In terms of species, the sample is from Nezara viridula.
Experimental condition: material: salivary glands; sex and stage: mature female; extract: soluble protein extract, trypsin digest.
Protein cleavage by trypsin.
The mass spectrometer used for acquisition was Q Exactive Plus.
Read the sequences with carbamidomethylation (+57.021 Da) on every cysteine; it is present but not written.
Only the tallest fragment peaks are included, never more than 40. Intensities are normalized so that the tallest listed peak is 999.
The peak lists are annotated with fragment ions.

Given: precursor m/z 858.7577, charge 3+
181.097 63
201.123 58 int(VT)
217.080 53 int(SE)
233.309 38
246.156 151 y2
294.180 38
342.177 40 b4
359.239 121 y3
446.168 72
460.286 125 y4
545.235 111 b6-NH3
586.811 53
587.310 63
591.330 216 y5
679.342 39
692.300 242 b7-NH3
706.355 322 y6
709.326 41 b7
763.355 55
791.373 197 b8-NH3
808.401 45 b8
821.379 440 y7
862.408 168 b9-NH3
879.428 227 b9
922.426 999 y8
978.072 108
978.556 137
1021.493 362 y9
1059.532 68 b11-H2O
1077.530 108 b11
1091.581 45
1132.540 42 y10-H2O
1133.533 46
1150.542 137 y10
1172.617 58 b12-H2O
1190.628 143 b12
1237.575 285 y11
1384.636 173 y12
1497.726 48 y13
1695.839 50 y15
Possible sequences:
1. VGNAGYFVAPTIFSEVTDDMTIAR (prob. 99%)
PTMs: none
Chemical formula: C115H176N28O37S
Theoretical neutral mass: 2573.2472 Da
Precursor error: +1.6 ppm
Share of listed intensity explained: 87%
Bonds covered: 16 of 23
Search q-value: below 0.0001
Protein: Aldehyde dehydrogenase domain-containing protein (NEZAVI_LOCUS14082, A0A9P0HQM2)
Residues: 833-856
Taxon: Nezara viridula
Order not fixed by the main ion series: V1-A4, G5-F7, P10-T11, A23-R24